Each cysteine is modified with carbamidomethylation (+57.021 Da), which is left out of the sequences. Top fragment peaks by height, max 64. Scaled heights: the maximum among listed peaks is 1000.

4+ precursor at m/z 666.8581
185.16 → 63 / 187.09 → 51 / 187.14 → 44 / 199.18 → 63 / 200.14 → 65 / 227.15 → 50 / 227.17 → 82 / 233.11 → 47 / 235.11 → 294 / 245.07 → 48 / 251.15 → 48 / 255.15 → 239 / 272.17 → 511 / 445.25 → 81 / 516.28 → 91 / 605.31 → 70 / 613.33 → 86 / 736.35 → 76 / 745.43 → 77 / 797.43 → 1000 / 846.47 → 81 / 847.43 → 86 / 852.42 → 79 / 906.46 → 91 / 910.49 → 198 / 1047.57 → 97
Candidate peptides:
* WLPAHDALLEMLVQHLPSPAAAQR, probability 90%
Formula: C121H190N34O32S
Mass error: +1.0 ppm
Backbone bonds with an ion: 7 of 23
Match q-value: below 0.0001
Organism: Phaeocystis antarctica
Precursor neutral mass: 2663.403 Da
Residues whose order the peaks leave open: W1-H5, D6-Q14, P17-S18, A21-R24
Identified fragments:
* 199.18 = internal LL-CO
* 227.17 = internal LL
* 272.17 = a2
* 445.25 = y4
* 516.28 = y5
* 605.31 = b5
* 613.33 = y6
* 797.43 = y8
* 910.49 = y9
* 1047.57 = y10

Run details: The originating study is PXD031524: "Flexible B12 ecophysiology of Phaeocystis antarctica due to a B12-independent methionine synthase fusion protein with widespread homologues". Organism(s): Phaeocystis antarctica. The protein sample was treated with trypsin for digestion. The peptides were measured on Q Exactive.